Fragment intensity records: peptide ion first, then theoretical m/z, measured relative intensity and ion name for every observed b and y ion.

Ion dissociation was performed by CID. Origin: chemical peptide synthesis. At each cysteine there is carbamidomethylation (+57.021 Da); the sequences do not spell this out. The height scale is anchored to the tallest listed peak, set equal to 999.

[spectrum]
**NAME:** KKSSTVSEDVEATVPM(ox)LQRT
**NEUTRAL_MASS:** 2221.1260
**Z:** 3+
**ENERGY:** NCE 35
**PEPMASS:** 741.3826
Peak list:
{276.167, 20}[y2] {381.202, 130}[y6 2+]
{404.225, 30}[y3] {430.737, 20}[y7 2+]
{431.261, 20}[b4] {481.260, 30}[y8 2+]
{517.309, 40}[y4] {531.277, 30}[b10 2+]
{532.309, 30}[b5] {581.300, 20}[y10 2+]
{595.799, 80}[b11 2+] {630.834, 20}[y11 2+]
{631.377, 190}[b6] {664.345, 60}[y5]
{681.841, 300}[b13 2+] {688.348, 60}[y12 2+]
{718.409, 70}[b7] {731.375, 789}[b14 2+]
{761.397, 999}[y6] {779.902, 10}[b15 2+]
{796.385, 20}[y14 2+] {845.919, 10}[y15 2+]
{847.452, 20}[b8] {853.419, 30}[b16 2+]
{860.466, 90}[y7] {896.443, 20}[y16 2+]
{909.961, 50}[b17 2+] {939.959, 10}[y17 2+]
{961.514, 90}[y8] {962.479, 70}[b9]
{973.991, 90}[b18 2+] {983.475, 10}[y18 2+]
{1032.551, 50}[y9] {1047.523, 30}[y19 2+]
{1052.041, 50}[b19 2+] {1061.547, 30}[b10]
{1161.593, 30}[y10] {1190.590, 20}[b11]
{1261.627, 20}[b12] {1461.743, 40}[b14]

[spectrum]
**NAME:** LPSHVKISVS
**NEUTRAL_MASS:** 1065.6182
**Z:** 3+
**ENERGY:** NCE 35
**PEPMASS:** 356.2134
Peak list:
{106.050, 10}[y1] {211.144, 10}[b2]
{385.232, 20}[y7 2+] {428.748, 60}[y8 2+]
{435.235, 20}[b4] {477.274, 999}[y9 2+]
{481.295, 100}[b9 2+] {533.329, 10}[y5]
{534.303, 10}[b5]

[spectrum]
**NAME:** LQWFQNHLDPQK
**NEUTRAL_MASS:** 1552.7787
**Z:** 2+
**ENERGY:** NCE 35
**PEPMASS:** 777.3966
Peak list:
{242.150, 40}[b2] {275.171, 10}[y2]
{372.224, 689}[y3] {428.229, 60}[b3]
{487.251, 110}[y4] {563.786, 10}[y9 2+]
{575.298, 30}[b4] {591.788, 10}[b9 2+]
{600.335, 60}[y5] {656.825, 450}[y10 2+]
{703.356, 30}[b5] {704.344, 30}[b11 2+]
{720.855, 30}[y11 2+] {737.394, 80}[y6]
{817.399, 20}[b6] {851.437, 130}[y7]
{954.458, 70}[b7] {979.496, 90}[y8]
{1067.542, 170}[b8] {1126.564, 170}[y9]
{1182.569, 999}[b9] {1312.643, 200}[y10]
{1407.680, 30}[b11]

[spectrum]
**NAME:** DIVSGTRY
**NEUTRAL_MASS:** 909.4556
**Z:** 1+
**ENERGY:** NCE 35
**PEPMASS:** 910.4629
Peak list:
{496.251, 20}[y4] {583.283, 20}[y5]
{682.352, 30}[y6] {729.389, 130}[b7]
{795.436, 999}[y7]

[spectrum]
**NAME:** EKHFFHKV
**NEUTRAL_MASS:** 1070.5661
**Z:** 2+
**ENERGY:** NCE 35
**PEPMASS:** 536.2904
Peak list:
{246.181, 288}[y2] {258.145, 136}[b2]
{265.658, 76}[y4 2+] {383.240, 182}[y3]
{395.204, 76}[b3] {407.722, 651}[y6 2+]
{413.703, 182}[b6 2+] {471.769, 469}[y7 2+]
{477.751, 833}[b7 2+] {530.309, 106}[y4]
{542.272, 15}[b4] {677.377, 379}[y5]
{689.341, 91}[b5] {814.436, 999}[y6]
{826.399, 242}[b6] {942.531, 15}[y7]

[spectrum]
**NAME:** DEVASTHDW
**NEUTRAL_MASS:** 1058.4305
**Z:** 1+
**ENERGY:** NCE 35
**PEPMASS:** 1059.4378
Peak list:
{344.145, 30}[b3] {415.182, 30}[b4]
{457.183, 290}[y3] {502.214, 10}[b5]
{558.231, 130}[y4] {603.262, 10}[b6]
{645.263, 220}[y5] {716.300, 230}[y6]
{740.321, 280}[b7] {815.368, 190}[y7]
{855.348, 999}[b8] {944.411, 200}[y8]

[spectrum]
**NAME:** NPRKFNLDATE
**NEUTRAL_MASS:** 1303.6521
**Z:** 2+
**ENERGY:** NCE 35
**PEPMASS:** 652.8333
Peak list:
{249.108, 344}[y2] {320.145, 103}[y3]
{368.204, 103}[b3] {379.209, 34}[b6 2+]
{435.172, 586}[y4] {435.751, 172}[b7 2+]
{469.235, 69}[y8 2+] {493.264, 792}[b8 2+]
{496.299, 172}[b4] {528.783, 517}[b9 2+]
{547.285, 138}[y9 2+] {548.256, 138}[y5]
{579.307, 999}[b10 2+] {595.812, 310}[y10 2+]
{643.367, 758}[b5] {757.410, 207}[b6]
{809.368, 69}[y7] {870.494, 344}[b7]
{937.463, 138}[y8] {985.521, 310}[b8]
{1056.558, 241}[b9]

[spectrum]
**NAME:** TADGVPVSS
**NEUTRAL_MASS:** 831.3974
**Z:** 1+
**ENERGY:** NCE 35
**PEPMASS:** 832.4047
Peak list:
{389.203, 999}[y4] {444.209, 80}[b5]
{541.262, 10}[b6] {640.330, 220}[b7]
{660.320, 40}[y7] {727.362, 160}[b8]